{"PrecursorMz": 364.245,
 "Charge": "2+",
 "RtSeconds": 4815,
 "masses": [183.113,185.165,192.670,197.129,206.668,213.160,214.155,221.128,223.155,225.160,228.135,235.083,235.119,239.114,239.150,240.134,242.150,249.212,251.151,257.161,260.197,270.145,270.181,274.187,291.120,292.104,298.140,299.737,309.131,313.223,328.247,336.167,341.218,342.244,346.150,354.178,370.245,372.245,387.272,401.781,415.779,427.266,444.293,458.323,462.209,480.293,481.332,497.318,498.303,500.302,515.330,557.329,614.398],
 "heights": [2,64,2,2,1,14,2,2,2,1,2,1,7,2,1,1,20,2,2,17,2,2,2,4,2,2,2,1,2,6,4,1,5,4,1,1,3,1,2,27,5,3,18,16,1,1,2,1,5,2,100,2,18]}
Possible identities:
1. LVAGLVR	firm
PTMs: none
Monoisotopic mass: 726.4752 Da
Explained intensity: 71%
Cleavages seen: 5 of 6
Protein's organism: Chlorobaculum tepidum
Neutral mass: 726.475 Da
What each peak is: 185.165 is a2, 213.160 is b2, 228.135 is internal-VAG, 242.150 is internal-AGL, 257.161 is y2-17, 270.181 is internal-GLV, 274.187 is y2, 313.223 is a4, 341.218 is b4, 370.245 is y3-17, 387.272 is y3, 427.266 is y4-17, 444.293 is y4, 498.303 is y5-17, 515.330 is y5, 614.398 is y6

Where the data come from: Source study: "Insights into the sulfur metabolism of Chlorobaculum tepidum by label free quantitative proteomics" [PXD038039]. Derived from Chlorobaculum tepidum TLS. The sample: material: whole cell lysate; time: 40 hours post incubation. Enzyme: trypsin. Fragmentation used: HCD.